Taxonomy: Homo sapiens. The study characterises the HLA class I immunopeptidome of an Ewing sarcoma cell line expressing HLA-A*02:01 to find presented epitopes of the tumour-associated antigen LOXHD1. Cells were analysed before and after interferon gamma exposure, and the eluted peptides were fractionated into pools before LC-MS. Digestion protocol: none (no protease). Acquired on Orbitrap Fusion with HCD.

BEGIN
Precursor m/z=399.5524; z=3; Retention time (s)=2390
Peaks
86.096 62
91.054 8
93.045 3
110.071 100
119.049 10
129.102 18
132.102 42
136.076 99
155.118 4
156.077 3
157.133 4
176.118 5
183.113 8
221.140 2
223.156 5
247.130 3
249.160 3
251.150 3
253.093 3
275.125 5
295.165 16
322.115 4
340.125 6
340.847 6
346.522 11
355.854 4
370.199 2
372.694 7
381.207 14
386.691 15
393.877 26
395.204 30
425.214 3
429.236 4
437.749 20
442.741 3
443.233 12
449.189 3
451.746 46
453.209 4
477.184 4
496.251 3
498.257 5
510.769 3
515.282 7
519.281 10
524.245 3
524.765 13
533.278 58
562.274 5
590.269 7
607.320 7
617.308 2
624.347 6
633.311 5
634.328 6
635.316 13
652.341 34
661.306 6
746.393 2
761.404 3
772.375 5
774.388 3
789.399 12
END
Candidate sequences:
* KALSDHHIYL (0.99)
Mods: none
Chemical formula: C55H85N15O15
Monoisotopic mass: 1195.6350 Da
Precursor error: +0.3 ppm
Explained intensity: 77%
Bond coverage: 5 of 9
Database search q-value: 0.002
Precursor neutral mass: 1195.635 Da
Order not shown by the fragments: K1-D5
Fragment matches:
- Imm-L/I, 86.096
- Imm-H, 110.071
- y1, 132.102
- Imm-Y, 136.076
- b2-17, 183.113
- internal-HI-28, 223.156
- internal-HH-28, 247.130
- internal-HI, 251.150
- internal-DH, 253.093
- internal-HH, 275.125
- y2, 295.165
- internal-SDH-18, 322.115
- internal-SDH, 340.125
- b7-17^2+, 386.691
- p-17^3+, 393.877
- b7^2+, 395.204
- b8-18^2+, 442.741
- b8-17^2+, 443.233
- b8^2+, 451.746
- internal-LSDH, 453.209
- internal-SDHH, 477.184
- b5-17, 498.257
- b5, 515.282
- b9-17^2+, 524.765
- b9^2+, 533.278
- a6, 624.347
- b6-18, 634.328
- b6-17, 635.316
- b6, 652.341
- a7, 761.404
- b7-17, 772.375
- b7, 789.399